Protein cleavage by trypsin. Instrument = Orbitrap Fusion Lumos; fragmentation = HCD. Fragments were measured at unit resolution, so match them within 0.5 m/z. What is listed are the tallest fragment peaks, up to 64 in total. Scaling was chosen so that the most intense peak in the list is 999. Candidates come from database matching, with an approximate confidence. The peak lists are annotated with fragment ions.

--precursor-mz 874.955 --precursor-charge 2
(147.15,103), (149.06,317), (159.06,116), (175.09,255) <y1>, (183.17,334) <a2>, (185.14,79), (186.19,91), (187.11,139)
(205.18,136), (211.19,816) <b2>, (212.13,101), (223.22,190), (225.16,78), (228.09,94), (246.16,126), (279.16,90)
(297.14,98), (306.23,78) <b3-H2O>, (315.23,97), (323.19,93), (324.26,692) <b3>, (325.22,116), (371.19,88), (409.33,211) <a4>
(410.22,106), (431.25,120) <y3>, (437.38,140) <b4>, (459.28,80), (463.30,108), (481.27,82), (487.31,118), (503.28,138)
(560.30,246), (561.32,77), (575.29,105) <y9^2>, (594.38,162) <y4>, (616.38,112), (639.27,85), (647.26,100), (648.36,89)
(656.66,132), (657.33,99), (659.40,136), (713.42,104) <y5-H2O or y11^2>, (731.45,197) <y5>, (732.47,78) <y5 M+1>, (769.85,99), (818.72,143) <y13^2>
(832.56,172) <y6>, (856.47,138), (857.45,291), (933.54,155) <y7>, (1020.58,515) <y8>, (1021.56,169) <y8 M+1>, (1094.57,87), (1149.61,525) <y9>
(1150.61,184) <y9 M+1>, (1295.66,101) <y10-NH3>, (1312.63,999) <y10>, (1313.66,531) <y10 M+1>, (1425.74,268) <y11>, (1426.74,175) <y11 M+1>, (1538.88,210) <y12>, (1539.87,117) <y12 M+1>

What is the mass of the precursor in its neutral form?
Result 1747.895 Da; calc: (m/z − 1.00728) × 2.

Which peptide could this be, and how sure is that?
LPLIYESTTHYQQR, confident

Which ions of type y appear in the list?
y1, y3, y4, y5, y6, y7, y8, y9, y10, y11, y12 and y13.